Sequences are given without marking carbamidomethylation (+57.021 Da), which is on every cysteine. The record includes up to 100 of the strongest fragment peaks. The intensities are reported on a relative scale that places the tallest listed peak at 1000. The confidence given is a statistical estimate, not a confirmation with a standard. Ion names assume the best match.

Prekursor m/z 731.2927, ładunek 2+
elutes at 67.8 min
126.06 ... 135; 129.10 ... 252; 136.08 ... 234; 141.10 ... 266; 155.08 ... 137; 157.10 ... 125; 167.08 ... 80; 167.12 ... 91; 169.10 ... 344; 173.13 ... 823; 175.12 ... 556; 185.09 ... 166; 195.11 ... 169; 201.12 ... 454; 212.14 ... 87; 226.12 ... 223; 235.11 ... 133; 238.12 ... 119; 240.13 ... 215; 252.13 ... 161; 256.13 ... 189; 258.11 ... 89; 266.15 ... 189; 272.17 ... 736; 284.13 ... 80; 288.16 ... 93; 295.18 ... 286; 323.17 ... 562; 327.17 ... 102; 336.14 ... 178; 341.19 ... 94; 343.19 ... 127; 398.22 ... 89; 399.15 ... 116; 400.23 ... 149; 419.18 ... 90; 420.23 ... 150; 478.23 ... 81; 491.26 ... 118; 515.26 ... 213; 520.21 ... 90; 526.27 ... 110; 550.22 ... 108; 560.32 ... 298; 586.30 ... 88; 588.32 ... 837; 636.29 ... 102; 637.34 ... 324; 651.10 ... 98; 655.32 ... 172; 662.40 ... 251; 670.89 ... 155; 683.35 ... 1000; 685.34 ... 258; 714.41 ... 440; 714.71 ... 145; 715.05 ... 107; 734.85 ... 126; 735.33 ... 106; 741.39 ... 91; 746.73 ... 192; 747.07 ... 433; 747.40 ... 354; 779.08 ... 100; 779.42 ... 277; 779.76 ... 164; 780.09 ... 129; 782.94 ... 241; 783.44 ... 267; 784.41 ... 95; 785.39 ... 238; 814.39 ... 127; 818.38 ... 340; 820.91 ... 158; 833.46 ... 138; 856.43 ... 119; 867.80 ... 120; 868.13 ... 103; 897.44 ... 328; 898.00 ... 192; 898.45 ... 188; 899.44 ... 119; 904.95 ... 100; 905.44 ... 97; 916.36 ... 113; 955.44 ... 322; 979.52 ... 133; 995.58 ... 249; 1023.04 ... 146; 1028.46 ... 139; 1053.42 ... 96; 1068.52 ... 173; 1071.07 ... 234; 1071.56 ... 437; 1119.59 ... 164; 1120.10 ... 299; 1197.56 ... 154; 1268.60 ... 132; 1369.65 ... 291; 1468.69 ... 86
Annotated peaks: {"y6": 683.35, "y1": 175.12, "y4": 515.26, "b3": 336.14, "y9-H3PO4": 1028.46, "y7": 814.39, "b5-H3PO4": 550.22, "y5": 586.30}
Shortlist:
1) MGFMT[Phospho]MPAPQDR [0.90]
Mods: phosphorylation on T5 | Chemical formula: C58H93N16O20PS3 | Backbone bonds with an ion: 6 of 11 | Protein match: Neuronal tyrosine-phosphorylated phosphoinositide-3-kinase adapter 2 (Nyap2, Q8BM65) | Organism: Mus musculus | Order not shown by the fragments: M1-F3, M4-T5, P9-D11

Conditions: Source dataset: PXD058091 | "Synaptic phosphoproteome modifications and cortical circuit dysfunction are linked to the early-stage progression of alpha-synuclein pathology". The biological source of the sample is Mus musculus. Experimental condition: strain: C57; material: sensorimotor cortex homogenate; treatment: monomeric alpha-synuclein (control); time: 3 months post-injection; extract: phosphopeptide enrichment (PolyMAC). The protease used was trypsin. Instrument: Orbitrap Fusion Lumos; fragmentation: HCD.